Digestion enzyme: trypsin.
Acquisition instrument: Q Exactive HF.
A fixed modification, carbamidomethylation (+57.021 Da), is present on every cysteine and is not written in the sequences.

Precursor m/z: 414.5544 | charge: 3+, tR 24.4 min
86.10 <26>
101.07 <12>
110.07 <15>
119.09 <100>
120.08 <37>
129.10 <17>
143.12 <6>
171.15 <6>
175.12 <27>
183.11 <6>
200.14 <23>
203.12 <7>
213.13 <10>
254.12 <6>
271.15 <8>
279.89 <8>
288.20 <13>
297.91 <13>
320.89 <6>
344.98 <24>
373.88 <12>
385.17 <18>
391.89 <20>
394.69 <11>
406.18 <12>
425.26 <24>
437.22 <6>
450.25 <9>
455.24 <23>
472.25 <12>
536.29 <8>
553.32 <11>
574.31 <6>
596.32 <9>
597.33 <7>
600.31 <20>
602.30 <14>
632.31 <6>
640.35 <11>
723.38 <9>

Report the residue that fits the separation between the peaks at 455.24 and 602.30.
With a residue mass of 147.07, phenylalanine (F) matches the gap of 147.06.

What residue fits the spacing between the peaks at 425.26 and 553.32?
For a gap of 128.06, the match is glutamine (Q), with residue mass 128.06.

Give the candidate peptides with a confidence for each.
NRPSFSQHLR
Assignment confidence: near certain
Not ruled out: none found

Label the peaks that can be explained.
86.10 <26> imm(L/I)
101.07 <12> imm(Q)
110.07 <15> imm(H)
119.09 <100> ?
120.08 <37> imm(F)
129.10 <17> ?
143.12 <6> ?
171.15 <6> ?
175.12 <27> y1
183.11 <6> ?
200.14 <23> ?
203.12 <7> ?
213.13 <10> y3++
254.12 <6> b2-NH3
271.15 <8> b2
279.89 <8> ?
288.20 <13> y2
297.91 <13> ?
320.89 <6> ?
344.98 <24> ?
373.88 <12> ?
385.17 <18> ?
391.89 <20> ?
394.69 <11> ?
406.18 <12> ?
425.26 <24> y3
437.22 <6> b4-H2O
450.25 <9> ?
455.24 <23> b4
472.25 <12> ?
536.29 <8> y4-NH3
553.32 <11> y4
574.31 <6> a5
596.32 <9> ?
597.33 <7> ?
600.31 <20> ?
602.30 <14> b5
632.31 <6> ?
640.35 <11> y5
723.38 <9> ?